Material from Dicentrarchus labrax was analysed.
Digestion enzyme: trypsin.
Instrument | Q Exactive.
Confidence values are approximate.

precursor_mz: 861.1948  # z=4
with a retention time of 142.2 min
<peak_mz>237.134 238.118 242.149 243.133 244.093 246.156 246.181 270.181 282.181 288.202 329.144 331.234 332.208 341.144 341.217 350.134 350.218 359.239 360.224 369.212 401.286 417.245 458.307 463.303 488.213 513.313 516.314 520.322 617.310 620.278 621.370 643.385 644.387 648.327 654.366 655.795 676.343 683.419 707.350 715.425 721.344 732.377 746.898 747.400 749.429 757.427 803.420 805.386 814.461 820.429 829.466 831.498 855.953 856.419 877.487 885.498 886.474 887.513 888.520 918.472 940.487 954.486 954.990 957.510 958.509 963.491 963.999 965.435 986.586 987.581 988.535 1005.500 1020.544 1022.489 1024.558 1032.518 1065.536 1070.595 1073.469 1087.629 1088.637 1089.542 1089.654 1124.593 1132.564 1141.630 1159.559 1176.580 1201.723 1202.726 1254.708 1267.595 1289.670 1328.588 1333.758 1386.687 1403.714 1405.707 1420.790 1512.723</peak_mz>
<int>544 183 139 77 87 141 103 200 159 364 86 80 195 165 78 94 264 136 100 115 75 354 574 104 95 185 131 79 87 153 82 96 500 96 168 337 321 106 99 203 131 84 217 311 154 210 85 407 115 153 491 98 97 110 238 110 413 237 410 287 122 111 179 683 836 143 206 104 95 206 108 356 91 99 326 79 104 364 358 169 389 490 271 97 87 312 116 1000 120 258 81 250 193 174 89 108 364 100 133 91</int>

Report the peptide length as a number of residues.
30 amino acid residues.

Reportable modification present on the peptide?
Negative.

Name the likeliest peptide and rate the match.
1. HVILGTQQFKPNEFASQINLSMENAWGILR: very high, 99%

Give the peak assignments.
1176.580 -> y10; 958.509 -> y8; 458.307 -> y4; 237.134 -> b2; 644.387 -> y5; 829.466 -> y7; 1089.542 -> y9; 288.202 -> y2; 1403.714 -> y12; 1024.558 -> b9; 747.400 -> b13 2+ isotope; 350.218 -> b3; 877.487 -> b8; 746.898 -> b13 2+; 963.999 -> b17 2+ isotope; 715.425 -> y6; 332.208 -> b3-H2O; 1289.670 -> y11; 954.990 -> b17-NH3 2+; 341.144 -> int PNE; 749.429 -> b7; 820.429 -> b14 2+; 963.491 -> b17 2+; 242.149 -> int QI; 1159.559 -> y10-NH3; 954.486 -> b17-H2O 2+; 1386.687 -> y12-NH3; 463.303 -> b4; 1124.593 -> b20-H2O 2+; 855.953 -> b15 2+; 488.213 -> int PNEF; 1512.723 -> b27-NH3 2+; 244.093 -> int NE; 621.370 -> b6; 520.322 -> b5; 341.217 -> int INL; 401.286 -> y3

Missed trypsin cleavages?
Missed sites: 0.

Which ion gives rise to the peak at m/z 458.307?
Assignment for m/z 458.307: y4, i.e. the last 4 residues (GILR), charge 1+.

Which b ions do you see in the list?
b2, b3, b4, b5, b6, b7, b8, b9, b13, b14, b15 and b17.